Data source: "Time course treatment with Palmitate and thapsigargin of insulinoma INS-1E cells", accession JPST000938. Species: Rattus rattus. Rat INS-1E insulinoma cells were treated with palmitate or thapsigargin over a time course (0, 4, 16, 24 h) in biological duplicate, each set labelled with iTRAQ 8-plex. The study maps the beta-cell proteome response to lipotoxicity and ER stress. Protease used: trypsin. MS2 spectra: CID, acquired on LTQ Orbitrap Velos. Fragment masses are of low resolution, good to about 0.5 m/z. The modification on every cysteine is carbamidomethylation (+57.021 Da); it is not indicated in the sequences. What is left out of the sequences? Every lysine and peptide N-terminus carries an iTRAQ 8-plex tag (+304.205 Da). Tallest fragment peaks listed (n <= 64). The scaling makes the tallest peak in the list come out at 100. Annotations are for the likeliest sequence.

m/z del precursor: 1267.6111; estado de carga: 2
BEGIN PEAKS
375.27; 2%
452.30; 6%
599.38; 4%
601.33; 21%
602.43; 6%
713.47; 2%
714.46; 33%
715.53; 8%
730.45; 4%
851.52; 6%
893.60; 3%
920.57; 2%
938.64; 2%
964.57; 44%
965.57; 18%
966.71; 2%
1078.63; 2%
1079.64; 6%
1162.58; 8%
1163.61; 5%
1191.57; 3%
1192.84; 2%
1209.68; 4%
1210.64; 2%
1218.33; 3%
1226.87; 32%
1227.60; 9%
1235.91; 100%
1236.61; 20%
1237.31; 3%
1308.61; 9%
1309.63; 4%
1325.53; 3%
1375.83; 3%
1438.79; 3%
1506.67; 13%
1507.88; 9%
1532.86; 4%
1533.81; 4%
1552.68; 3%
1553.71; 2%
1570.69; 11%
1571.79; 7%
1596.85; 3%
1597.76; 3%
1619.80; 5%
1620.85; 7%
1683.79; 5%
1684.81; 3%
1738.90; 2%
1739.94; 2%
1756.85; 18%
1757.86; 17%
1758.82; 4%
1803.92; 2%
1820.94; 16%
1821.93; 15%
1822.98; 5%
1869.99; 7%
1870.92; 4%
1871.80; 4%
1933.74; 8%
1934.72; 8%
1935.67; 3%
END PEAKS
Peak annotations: 375.27 [y3], 452.30 [b1], 599.38 [b2], 601.33 [y5], 602.43 [y5 13C], 713.47 [y6-17], 714.46 [b3], 715.53 [b3 13C], 730.45 [y6], 851.52 [b4], 893.60 [y7], 920.57 [b5-18], 938.64 [b5], 964.57 [y8], 965.57 [y8 13C], 1078.63 [b7-18], 1079.64 [y9], 1191.57 [b8-18], 1209.68 [b8], 1210.64 [b8 13C], 1226.87 [y10], 1308.61 [b9 or y11-17], 1325.53 [y11], 1438.79 [y12], 1552.68 [b11-18], 1553.71 [b11-18 13C], 1570.69 [b11], 1571.79 [b11 13C], 1596.85 [y14], 1597.76 [y14 13C], 1683.79 [y15], 1684.81 [y15 13C], 1803.92 [y16-17], 1820.94 [y16], 1821.93 [y16 13C], 1933.74 [b14], 1934.72 [b14 13C]
First choice: FFDHSGTLVM(ox)DAYEPEISR (confidence 0.99)
Mods: oxidation on M10 | Elemental formula: C106[13C]7H168N27[15N]O36S | Monoisotopic mass: 2533.2102 Da | Matched intensity: 54% | Bond coverage: 14 of 18 | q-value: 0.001 | Protein: Signal peptidase complex subunit 2 (Spcs2, D3ZD11) | Position in protein: 196-214 | Observed mass: 2533.208 Da | Stretches of unproven order: G6-T7, P15-E16, I17-R19